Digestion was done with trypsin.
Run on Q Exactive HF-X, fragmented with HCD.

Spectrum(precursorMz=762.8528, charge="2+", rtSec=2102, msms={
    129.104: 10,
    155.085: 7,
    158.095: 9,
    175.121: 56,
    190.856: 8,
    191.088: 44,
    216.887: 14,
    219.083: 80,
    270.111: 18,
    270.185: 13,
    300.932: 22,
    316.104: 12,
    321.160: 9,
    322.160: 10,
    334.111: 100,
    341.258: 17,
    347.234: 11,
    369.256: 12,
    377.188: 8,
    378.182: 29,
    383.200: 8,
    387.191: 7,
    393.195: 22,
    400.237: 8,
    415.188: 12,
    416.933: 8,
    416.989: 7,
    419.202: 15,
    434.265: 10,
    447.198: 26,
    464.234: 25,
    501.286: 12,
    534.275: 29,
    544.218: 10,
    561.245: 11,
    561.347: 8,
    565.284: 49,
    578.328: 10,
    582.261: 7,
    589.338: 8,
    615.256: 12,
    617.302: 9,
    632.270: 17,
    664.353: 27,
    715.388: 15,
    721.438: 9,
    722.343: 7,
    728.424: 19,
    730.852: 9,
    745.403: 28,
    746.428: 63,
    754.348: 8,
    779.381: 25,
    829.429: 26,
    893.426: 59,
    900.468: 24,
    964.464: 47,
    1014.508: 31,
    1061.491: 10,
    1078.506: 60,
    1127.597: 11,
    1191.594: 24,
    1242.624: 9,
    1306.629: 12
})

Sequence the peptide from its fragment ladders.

Converting the precursor at m/z 762.8528 (2+) to neutral mass gives 1523.691 Da.

y series | from C-terminus | start H2O + H+ (19.018):
y1 175.121: +156.103 = R
y2 322.160: +147.039 = M(+15.99)
y3 393.195: +71.035 = A
y4 464.234: +71.039 = A
y5 565.284: +101.050 = T
y6 664.353: +99.069 = V
y7 779.381: +115.028 = D
y8 893.426: +114.045 = N
y9 964.464: +71.038 = A
y10 1078.506: +114.042 = N
y11 1191.594: +113.088 = L/I
y12 1306.629: +115.035 = D
The gap from the last y ion to the whole peptide (MH+) is 218.07, which corresponds to a gap that fits A + M(+15.99), or M + S (order open)

With a proton (1.007) as the starting point, the b ladder from the N-terminus reads:
b2 219.083: +218.076 = a gap that fits A + M(+15.99), or M + S (order open)
b3 334.111: +115.028 = D
b4 447.198: +113.087 = L/I
b5 561.245: +114.047 = N

These singly charged ions give only part of the sequence: {218.076}DLNANDVTAAM[Oxidation]R. L is written for L/I.

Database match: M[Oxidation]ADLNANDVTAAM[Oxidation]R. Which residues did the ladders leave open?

M[Oxidation]A accounts for the 218.076 gap (calc. 218.073).
The whole peptide comes to 1523.671 Da, against 1523.691 measured.

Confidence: secure
What each peak is: b3 = 334.11 | b2 = 219.08 | y10 = 1078.51 | y8 = 893.43 | y1 = 175.12 | y5 = 565.28 | y9 = 964.46 | a2 = 191.09 | y10-CH4SO = 1014.51 | y6 = 664.35 | b4 = 447.20 | y8-CH4SO = 829.43 | y7 = 779.38 | y4 = 464.23 | y9-CH4SO = 900.47 | y11 = 1191.59 | y3 = 393.20 | b3-CH4SO = 270.11 | y7-CH4SO = 715.39 | a4 = 419.20 | y12 = 1306.63 | b3-H2O = 316.10 | y5-CH4SO = 501.29 | b6-NH3 = 615.26 | y11-CH4SO = 1127.60 | b5 = 561.25 | y2 = 322.16 | b5-NH3 = 544.22 | parent-CH4SO²⁺ = 730.85 | y1-NH3 = 158.10 | y12-CH4SO = 1242.62 | b4-CH4SO = 383.20 | y4-CH4SO = 400.24 | b2-CH4SO = 155.09 | internal DVTA = 387.19